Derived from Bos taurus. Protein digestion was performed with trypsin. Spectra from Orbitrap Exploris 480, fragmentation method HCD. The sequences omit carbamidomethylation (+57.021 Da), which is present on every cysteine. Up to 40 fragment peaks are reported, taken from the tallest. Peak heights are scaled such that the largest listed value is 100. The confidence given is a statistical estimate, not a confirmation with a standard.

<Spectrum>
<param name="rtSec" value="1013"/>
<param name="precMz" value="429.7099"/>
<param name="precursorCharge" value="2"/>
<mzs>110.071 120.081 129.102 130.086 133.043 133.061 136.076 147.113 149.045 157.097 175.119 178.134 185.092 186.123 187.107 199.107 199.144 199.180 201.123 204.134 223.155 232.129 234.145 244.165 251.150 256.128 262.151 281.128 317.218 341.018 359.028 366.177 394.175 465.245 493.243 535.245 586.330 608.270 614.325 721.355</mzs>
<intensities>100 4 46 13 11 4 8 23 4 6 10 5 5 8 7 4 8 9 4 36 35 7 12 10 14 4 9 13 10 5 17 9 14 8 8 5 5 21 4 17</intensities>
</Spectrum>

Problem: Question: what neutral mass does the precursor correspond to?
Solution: First m/z − 1.00728, then × 2: 857.405 Da.

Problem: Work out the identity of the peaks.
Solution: 147.113 -> y1, 234.145 -> y2, 394.175 -> y3, 493.243 -> y4, 608.270 -> y5, 721.355 -> y6, 251.150 -> b2, 366.177 -> b3, 465.245 -> b4, 129.102 -> y1-H2O, 130.086 -> y1-NH3, 223.155 -> a2, 110.071 -> immonium H, 133.043 -> immonium C(cam)

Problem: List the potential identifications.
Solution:
- HIDVCSK	0.99

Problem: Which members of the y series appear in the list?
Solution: y1, y2, y3, y4, y5 and y6.

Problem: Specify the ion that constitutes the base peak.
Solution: It is immonium H at m/z 110.071: the immonium ion of histidine.